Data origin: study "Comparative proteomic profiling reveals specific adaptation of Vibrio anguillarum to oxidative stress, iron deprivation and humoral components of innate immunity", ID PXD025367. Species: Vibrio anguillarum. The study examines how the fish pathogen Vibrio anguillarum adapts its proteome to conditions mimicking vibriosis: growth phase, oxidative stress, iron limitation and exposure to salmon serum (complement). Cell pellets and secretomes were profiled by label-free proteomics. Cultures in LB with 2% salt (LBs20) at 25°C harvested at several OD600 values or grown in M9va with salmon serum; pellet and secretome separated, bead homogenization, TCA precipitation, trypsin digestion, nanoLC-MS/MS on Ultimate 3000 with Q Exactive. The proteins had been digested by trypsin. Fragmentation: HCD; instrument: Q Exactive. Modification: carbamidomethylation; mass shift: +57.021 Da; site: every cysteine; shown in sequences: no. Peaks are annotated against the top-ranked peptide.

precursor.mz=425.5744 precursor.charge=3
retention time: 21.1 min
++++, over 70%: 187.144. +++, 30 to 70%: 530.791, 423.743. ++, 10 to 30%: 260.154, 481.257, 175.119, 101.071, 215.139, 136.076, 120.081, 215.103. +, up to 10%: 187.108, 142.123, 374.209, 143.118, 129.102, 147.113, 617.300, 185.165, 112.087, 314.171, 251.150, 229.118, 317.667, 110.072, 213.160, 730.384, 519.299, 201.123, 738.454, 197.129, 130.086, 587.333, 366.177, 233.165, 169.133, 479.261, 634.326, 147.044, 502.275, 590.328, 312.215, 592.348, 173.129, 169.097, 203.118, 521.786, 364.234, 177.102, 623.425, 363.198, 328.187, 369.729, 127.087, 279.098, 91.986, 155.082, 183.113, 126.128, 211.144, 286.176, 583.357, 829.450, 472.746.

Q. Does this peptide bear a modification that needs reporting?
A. No reportable modification.

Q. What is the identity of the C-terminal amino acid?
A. Residue: arginine (R).

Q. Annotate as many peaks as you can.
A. {"y1 +R": 175.119, "y4 +STR": 519.299, "y4 2+": 260.154, "y5 +D": 634.326, "y5 2+": 317.667, "y6 2+ +L": 374.209, "y7 2+ +V": 423.743, "y8 2+ +D": 481.257, "y9 2+ +V": 530.791, "y10 2+ +I": 587.333, "b2 +TI": 215.139, "y4-NH3": 502.275, "y4-H2O 2+": 251.150, "y5-NH3": 617.300, "y6-NH3": 730.384, "y7-NH3": 829.450, "y8-NH3 2+": 472.746, "y9-H2O 2+": 521.786, "b2-H2O": 197.129, "a2": 187.144, "int IV-CO": 185.165, "int VD-CO": 187.108, "int LD-CO": 201.123, "int IV": 213.160, "int VD": 215.103, "int LD": 229.118, "int VDV": 314.171, "int IVD": 328.187, "imm R-NH3": 112.087}

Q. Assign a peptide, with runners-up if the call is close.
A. TIVDVLDSTRR 0.99